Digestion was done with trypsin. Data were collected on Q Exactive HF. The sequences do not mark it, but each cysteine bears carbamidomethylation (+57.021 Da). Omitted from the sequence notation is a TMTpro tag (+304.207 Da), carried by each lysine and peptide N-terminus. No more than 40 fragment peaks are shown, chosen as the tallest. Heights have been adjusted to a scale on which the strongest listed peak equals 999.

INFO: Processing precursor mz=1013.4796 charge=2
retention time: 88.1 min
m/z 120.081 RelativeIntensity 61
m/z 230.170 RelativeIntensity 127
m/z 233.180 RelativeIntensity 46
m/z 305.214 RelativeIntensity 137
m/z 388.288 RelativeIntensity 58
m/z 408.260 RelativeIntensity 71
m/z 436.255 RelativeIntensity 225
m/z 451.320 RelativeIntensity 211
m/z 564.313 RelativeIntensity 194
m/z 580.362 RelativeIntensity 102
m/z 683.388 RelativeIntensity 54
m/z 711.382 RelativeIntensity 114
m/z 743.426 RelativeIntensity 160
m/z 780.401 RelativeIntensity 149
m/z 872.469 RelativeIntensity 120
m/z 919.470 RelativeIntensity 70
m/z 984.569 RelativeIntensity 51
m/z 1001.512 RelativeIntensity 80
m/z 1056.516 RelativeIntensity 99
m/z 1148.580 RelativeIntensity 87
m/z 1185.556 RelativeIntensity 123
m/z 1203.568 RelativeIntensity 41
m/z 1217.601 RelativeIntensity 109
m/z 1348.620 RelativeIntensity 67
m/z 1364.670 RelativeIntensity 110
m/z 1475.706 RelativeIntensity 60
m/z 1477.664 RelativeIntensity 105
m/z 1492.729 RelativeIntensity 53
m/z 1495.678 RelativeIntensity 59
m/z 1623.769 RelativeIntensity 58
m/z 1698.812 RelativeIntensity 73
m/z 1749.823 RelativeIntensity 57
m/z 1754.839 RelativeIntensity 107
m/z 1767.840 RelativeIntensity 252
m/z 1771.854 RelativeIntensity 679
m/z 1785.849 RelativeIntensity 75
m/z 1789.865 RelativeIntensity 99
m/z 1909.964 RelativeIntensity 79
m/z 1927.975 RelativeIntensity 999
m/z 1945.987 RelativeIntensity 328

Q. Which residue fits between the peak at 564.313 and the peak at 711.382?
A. The spacing comes out at 147.069. That corresponds to phenylalanine (F), residue mass 147.068.

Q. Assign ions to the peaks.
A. y1 (451.320) | y2 (580.362) | y3 (743.426) | y4 (872.469) | y5 (1001.512) | y6 (1148.580) | b1 (436.255) | b2 (564.313) | b3 (711.382) | y7-H3PO4 (1217.601) | y8-H3PO4 (1364.670) | y9-H3PO4 (1492.729) | b4-H3PO4 (780.401) | b6-H3PO4 (1056.516) | b7-H3PO4 (1185.556) | b8-H3PO4 (1348.620) | b9-H3PO4 (1477.664) | a1 (408.260) | a3 (683.388) | Imm-F (120.081) | whole tag (305.214)

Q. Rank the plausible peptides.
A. MQFS(ph)FEEYEK (near certain)

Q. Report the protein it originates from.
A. IQ motif and Sec7 domain ArfGEF 2 (Iqsec2, A0A8I6GKX8), residues 390 to 399.